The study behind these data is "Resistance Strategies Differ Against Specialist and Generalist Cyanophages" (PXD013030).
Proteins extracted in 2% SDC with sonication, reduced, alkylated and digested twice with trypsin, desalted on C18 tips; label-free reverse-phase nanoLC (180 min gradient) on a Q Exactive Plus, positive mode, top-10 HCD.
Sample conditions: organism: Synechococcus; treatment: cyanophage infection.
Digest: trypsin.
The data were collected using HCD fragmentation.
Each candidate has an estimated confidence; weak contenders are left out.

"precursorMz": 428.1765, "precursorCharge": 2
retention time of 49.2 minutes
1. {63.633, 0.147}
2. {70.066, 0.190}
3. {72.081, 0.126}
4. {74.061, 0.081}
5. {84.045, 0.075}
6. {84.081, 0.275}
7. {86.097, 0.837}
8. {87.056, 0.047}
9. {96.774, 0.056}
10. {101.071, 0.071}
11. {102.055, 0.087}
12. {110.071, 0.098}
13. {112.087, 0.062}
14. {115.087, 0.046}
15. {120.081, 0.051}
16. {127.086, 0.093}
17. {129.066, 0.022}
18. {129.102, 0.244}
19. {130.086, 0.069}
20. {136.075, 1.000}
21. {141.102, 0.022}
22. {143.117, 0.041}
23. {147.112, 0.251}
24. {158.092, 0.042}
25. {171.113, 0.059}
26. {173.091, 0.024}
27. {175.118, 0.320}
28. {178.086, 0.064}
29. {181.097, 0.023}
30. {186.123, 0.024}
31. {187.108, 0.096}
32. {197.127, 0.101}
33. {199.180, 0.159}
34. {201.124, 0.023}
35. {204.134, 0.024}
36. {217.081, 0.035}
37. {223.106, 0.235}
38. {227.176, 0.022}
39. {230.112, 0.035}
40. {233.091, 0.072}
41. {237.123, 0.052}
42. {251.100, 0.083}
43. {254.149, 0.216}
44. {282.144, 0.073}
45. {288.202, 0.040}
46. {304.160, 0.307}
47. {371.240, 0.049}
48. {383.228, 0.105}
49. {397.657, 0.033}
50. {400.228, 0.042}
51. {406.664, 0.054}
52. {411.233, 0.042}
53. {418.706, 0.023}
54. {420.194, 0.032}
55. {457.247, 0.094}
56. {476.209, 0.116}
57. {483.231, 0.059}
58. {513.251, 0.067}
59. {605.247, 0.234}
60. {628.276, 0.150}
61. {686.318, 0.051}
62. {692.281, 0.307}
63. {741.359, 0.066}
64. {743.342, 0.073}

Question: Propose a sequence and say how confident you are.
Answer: {"YSEGDER": 0.99}

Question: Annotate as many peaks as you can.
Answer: 84.045 imm E-H2O; 102.055 imm E; 112.087 imm R-NH3; 136.075 imm Y; 158.092 y1-NH3; 175.118 y1; 223.106 a2; 233.091 b2-H2O; 251.100 b2; 304.160 y2; 476.209 y4; 605.247 y5; 692.281 y6